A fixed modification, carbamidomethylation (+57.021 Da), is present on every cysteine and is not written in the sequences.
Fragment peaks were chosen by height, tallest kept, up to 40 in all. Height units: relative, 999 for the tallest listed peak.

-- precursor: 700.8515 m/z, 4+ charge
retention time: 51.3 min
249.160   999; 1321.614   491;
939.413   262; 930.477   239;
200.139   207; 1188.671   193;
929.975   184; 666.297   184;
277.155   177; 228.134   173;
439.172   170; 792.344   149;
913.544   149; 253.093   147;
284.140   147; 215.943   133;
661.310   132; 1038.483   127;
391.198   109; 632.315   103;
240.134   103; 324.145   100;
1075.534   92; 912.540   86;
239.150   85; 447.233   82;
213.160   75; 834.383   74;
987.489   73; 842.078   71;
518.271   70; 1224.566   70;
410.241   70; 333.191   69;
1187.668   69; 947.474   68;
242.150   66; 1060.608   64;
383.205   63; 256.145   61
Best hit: YINIWHDPALQKPWVFCNAGGWK (0.99)
Modifications: only the fixed ones | Theoretical neutral mass: 2799.3744 Da | Explained intensity: 77% | Species: Giardia duodenalis
Identified fragments: internal-IN-CO (200.139) | internal-IN (228.134) | internal-LQ (242.150) | a2 (249.160) | internal-HD (253.093) | internal-PW-CO (256.145) | b2 (277.155) | internal-PW (284.140) | internal-WH (324.145) | y2 (333.191) | internal-PWV (383.205) | b3 (391.198) | internal-PALQ (410.241) | internal-WHD (439.172) | y4 (447.233) | y5 (518.271) | y6 (632.315) | y11^2 (661.310) | y7 (792.344) | y21^3 (842.078) | y16^2 (929.975) | y16^2 M+1 (930.477) | y8 (939.413) | y17^2 (987.489) | y9 (1038.483) | y10 (1224.566) | y11 (1321.614)

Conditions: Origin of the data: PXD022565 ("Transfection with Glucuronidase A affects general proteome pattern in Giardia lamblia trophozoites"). This sample is of Giardia duodenalis assemblage B origin. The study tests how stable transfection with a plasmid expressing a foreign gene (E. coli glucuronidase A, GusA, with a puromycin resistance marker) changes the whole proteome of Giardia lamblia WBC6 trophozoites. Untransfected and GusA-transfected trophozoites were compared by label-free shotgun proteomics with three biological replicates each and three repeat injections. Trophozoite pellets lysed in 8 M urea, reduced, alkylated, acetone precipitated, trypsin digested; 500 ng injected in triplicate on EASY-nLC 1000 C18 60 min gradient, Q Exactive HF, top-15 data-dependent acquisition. Recorded for this sample: strain: WBC6; material: trophozoites; genotype: wild type (untransfected); medium: modified TYI-S-33. Protease: trypsin. Acquisition: HCD on Q Exactive HF.